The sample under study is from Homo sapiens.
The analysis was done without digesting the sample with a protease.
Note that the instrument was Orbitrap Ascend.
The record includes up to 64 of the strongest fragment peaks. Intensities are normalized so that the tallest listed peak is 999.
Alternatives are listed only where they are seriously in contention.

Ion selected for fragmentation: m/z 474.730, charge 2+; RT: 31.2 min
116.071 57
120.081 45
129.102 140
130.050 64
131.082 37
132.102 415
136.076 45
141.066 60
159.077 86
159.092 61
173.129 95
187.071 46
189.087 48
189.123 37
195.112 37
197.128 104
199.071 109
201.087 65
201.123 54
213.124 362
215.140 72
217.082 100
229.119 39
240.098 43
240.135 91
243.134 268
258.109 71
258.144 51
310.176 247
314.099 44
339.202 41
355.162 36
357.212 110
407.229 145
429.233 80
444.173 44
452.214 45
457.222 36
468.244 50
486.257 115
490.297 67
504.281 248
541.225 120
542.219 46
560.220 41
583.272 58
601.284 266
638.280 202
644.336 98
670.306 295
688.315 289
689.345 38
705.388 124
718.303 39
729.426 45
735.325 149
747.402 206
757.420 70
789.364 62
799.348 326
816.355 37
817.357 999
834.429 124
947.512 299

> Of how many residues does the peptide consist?
8 amino acid residues.

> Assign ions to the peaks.
m/z 817.36: b(7)
m/z 132.10: y(1)
m/z 799.35: b(7)-H2O
m/z 670.31: b(6)-H2O
m/z 688.32: b(6)
m/z 243.13: y(2)-H2O
m/z 601.28: b(5)
m/z 486.26: b(4)
m/z 357.21: b(3)
m/z 199.07: int. SE-H2O
m/z 217.08: int. SE
m/z 240.14: b(2)-H2O
m/z 789.36: a(7)
m/z 583.27: b(5)-H2O
m/z 201.12: int. EV-CO
m/z 258.14: b(2)
m/z 468.24: b(4)-H2O
m/z 189.09: int. SE-CO
m/z 339.20: b(3)-H2O
m/z 229.12: int. EV

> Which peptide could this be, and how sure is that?
KEVEDSEL (confident, 98%)
Likely co-fragmented peptide: GEQEPPPPP [z=2] - y(1) 116.07, b(2) 187.07, y(2) 213.12, y(3) 310.18, y(4) 407.23, b(4) 444.17, y(5) 504.28, b(5) 541.23, b(6) 638.28